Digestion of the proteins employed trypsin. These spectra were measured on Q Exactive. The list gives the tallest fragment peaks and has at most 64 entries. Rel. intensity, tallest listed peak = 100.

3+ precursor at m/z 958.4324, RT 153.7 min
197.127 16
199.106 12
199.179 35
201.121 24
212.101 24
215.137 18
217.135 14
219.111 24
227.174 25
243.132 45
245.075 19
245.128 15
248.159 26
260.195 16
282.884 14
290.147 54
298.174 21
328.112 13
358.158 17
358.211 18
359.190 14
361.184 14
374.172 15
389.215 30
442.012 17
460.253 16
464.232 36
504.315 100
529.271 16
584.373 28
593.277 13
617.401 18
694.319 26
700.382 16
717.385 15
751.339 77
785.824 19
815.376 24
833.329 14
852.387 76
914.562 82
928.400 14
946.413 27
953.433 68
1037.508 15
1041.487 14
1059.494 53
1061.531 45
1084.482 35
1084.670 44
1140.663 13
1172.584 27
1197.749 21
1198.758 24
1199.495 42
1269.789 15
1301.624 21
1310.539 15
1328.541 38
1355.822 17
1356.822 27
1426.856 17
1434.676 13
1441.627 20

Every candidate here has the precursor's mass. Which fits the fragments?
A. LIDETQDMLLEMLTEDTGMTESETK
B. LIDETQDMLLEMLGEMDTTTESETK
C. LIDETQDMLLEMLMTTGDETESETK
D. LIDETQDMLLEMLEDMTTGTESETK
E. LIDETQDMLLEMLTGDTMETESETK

Pick D, LIDETQDMLLEMLEDMTTGTESETK. b and y ions matched: 12 for A, 12 for B, 12 for C, 17 for D and 12 for E.

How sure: 0.90
Peak assignments: y(2)+ at 248.159; y(4)+ at 464.232; y(5)+ at 593.277; y(6)+ at 694.319; y(7)+ at 751.339; y(8)+ at 852.387; y(9)+ at 953.433; y(10)+ at 1084.482; y(11)+ at 1199.495; y(12)+ at 1328.541; y(13)+ at 1441.627; b(2)+ at 227.174; b(7)+ at 815.376; b(8)+ at 946.413; b(9)+ at 1059.494; b(10)+ at 1172.584; b(11)+ at 1301.624; y(3)-H2O+ at 359.190; y(12)-H2O+ at 1310.539; b(8)-H2O+ at 928.400; b(9)-H2O+ at 1041.487; a(2)+ at 199.179; internal LE-CO at 215.137; internal ML-CO at 217.135; internal LE at 243.132; internal DE at 245.075; internal ML at 245.128; internal IDE at 358.158; internal MLL at 358.211; internal LEM at 374.172